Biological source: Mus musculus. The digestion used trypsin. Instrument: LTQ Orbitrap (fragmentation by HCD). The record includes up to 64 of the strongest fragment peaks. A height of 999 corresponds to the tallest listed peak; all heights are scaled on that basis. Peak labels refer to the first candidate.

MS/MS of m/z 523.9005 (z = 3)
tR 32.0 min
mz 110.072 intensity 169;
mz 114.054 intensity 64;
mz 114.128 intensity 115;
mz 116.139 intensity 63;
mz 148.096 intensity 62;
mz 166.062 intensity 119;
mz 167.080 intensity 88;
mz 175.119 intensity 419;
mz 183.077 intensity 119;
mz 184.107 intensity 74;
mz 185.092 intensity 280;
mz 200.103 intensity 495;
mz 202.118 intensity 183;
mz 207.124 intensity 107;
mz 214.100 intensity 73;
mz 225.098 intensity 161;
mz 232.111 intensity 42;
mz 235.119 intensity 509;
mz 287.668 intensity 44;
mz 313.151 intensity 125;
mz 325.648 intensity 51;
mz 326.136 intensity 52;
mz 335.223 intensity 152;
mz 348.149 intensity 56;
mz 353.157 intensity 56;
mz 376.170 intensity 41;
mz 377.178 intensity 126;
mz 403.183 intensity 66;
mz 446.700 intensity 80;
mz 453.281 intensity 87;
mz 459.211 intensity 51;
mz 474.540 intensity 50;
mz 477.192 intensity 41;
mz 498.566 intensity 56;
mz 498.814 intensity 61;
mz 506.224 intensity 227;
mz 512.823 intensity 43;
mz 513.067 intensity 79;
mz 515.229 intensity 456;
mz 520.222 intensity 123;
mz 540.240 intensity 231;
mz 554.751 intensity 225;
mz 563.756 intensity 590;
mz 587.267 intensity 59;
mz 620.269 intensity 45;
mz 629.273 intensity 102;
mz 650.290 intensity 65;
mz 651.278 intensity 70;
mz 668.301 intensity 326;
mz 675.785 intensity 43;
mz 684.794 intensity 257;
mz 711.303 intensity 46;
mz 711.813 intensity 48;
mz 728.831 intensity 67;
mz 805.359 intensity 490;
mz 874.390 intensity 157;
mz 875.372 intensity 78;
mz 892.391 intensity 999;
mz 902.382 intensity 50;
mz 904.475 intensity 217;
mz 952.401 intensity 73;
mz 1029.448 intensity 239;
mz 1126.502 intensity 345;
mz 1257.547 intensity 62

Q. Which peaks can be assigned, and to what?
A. {"y1": 175.119, "y3": 377.178, "y4": 540.240, "y5": 668.301, "y6": 805.359, "y6^2": 403.183, "y7": 892.391, "y7^2": 446.700, "y8": 1029.448, "y8^2": 515.229, "y9": 1126.502, "y9^2": 563.756, "y10": 1257.547, "y10^2": 629.273, "b1": 114.054, "b2": 185.092, "b3": 313.151, "y5-H2O": 650.290, "y5-NH3": 651.278, "y5-H2O^2": 325.648, "y7-NH3": 875.372, "y8-H2O^2": 506.224, "y9-H2O^2": 554.751, "y10-H2O^2": 620.269, "y11-NH3^2": 684.794, "b2-H2O": 167.080, "int. AQ": 200.103, "int. PH-CO": 207.124, "int. HS": 225.098, "int. PH": 235.119, "int. SHQ": 353.157, "int. PHSH": 459.211, "int. PHSHQ": 587.267, "H immonium": 110.072}

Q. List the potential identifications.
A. [+42.0106]-AAQMPHSHQYSDR
Probability: 0.99